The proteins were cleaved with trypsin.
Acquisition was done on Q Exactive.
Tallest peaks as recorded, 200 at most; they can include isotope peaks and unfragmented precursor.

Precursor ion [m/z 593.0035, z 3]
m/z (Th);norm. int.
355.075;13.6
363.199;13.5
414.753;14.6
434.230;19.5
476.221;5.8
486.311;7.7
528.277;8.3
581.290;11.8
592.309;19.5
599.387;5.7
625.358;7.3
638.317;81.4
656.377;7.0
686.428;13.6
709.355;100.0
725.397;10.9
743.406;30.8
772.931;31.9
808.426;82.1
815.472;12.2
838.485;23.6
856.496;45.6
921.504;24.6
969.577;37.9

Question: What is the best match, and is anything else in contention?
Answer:
1. TLQQGKSIIVAGFAESK [firm, 99%]

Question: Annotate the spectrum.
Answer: b7-H2O(2+) 363.199, y4 434.230, b5 528.277, y5 581.290, y12(2+) 625.358, y6 638.317, b6 656.377, y7 709.355, b7-H2O 725.397, b7 743.406, y15-H2O(2+) 772.931, y8 808.426, y16(2+) 838.485, b8 856.496, y9 921.504, b9 969.577

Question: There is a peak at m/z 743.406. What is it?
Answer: The signal at m/z 743.406 is annotated b7: the first 7 residues (TLQQGKS), charge 1+.

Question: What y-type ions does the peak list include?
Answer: y4, y5, y6, y7, y8, y9, y12 and y16.

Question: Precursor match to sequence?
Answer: Computed m/z 593.0000, giving +5.9 ppm error.